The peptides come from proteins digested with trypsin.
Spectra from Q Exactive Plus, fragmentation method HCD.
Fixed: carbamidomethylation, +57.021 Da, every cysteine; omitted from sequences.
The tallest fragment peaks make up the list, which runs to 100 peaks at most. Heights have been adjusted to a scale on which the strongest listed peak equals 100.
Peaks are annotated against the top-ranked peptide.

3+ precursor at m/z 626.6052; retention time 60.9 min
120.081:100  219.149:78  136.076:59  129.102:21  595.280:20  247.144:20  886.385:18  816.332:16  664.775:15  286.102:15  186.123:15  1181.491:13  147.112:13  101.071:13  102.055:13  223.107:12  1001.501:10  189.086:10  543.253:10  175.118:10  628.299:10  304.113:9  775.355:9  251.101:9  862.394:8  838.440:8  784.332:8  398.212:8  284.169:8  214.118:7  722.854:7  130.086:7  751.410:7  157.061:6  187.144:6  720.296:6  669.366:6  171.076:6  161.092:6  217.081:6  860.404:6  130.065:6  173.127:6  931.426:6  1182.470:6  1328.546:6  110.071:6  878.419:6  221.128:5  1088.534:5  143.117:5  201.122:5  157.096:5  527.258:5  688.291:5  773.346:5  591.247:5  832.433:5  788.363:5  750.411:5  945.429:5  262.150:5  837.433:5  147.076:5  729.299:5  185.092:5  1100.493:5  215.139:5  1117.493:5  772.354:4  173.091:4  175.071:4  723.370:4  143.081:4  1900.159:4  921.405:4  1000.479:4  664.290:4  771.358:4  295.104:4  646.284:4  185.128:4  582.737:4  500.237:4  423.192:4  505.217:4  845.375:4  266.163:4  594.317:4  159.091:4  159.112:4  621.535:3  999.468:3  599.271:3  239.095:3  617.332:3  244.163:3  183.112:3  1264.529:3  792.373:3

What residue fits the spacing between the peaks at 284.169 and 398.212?
Gap 114.043: asparagine (N), residue mass 114.043.

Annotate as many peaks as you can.
147.112: y1 +K | 284.169: y2 +H | 398.212: y3 +N | 527.258: y4 +E | 628.299: y5 +T | 775.355: y6 +F | 862.394: y7 +S | 505.217: y8++ +M(+15.99) | 1181.491: y10 +GD | 591.247: y10++ | 1328.546: y11 +F | 664.775: y11++ | 729.299: y12++ +E | 816.332: y14++ +SS | 247.144: b2 +FV | 129.102: y1-H2O | 130.086: y1-NH3 | 845.375: y7-NH3 | 423.192: y7-NH3++ | 582.737: y10-NH3++ | 720.296: y12-H2O++ | 784.332: y14-CH4SO++ | 219.149: a2 | 286.102: int. SSE-H2O | 304.113: int. SSE | 102.055: imm E | 110.071: imm H | 120.081: imm F

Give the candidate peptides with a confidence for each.
FVSSEFGDM(+15.99)SFTENHK
Certainty: confident
Close rivals: none
Probable co-eluting peptide: EKGGYEITIDDISDGHK/3 at m/z 626.30, with 664.290: b6 | 771.358: y7 | 878.419: b8 | 886.385: y8 | 999.468: y9